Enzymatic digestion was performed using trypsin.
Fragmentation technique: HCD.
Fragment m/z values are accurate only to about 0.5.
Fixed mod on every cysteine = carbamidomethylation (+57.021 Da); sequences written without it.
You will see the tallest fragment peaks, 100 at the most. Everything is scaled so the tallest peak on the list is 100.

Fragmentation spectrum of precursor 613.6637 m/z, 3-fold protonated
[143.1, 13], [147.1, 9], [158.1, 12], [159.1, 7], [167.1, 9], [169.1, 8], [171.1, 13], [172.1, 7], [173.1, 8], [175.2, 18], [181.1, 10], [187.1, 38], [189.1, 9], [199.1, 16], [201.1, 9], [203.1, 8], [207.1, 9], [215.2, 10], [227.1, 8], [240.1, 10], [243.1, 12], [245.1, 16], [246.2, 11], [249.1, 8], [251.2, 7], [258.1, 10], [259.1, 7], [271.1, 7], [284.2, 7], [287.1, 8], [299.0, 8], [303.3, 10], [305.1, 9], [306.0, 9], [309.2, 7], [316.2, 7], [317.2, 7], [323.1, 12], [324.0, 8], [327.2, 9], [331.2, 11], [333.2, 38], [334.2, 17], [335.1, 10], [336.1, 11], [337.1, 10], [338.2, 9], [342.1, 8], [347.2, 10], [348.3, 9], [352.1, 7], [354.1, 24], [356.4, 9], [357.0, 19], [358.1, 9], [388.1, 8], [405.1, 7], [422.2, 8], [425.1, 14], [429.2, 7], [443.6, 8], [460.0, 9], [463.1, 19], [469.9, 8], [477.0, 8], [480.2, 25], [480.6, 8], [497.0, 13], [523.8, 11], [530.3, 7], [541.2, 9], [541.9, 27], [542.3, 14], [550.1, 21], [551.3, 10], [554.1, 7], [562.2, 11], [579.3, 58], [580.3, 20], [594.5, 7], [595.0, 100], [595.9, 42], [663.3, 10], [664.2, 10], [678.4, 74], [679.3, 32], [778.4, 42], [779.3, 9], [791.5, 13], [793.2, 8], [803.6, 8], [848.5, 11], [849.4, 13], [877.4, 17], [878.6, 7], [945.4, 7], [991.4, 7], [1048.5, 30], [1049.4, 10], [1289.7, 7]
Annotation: 175.2 -> y1 +R, 333.2 -> y3 +GT, 167.1 -> y3(2+), 480.2 -> y4 +F, 579.3 -> y5 +V, 678.4 -> y6 +V, 791.5 -> y7 +I, 848.5 -> y8 +G, 1289.7 -> y12, 541.9 -> y15(3+) +HPV, 354.1 -> b3 +SEH, 663.3 -> b6 +PVI, 778.4 -> b7 +D, 877.4 -> b8 +V, 991.4 -> b9 +N, 1048.5 -> b10 +G, 258.1 -> y2-H2O, 316.2 -> y3-NH3, 463.1 -> y4-NH3, 199.1 -> b2-H2O, 336.1 -> b3-H2O, 189.1 -> a2, 580.3 -> y5 M+1, 679.3 -> y6 M+1, 779.3 -> b7 M+1, 1049.4 -> b10 M+1
ID: SEHPVIDVNGIVVFGTR - 99%
Mods: none; Chemical formula: C82H131N23O25; Theoretical neutral mass: 1837.9686 Da; Mass error: +0.3 ppm; Matched intensity: 39%; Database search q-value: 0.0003; Observed mass: 1837.969 Da; Order not fixed by the main ion series: S1-E2, P4-V5, G15-T16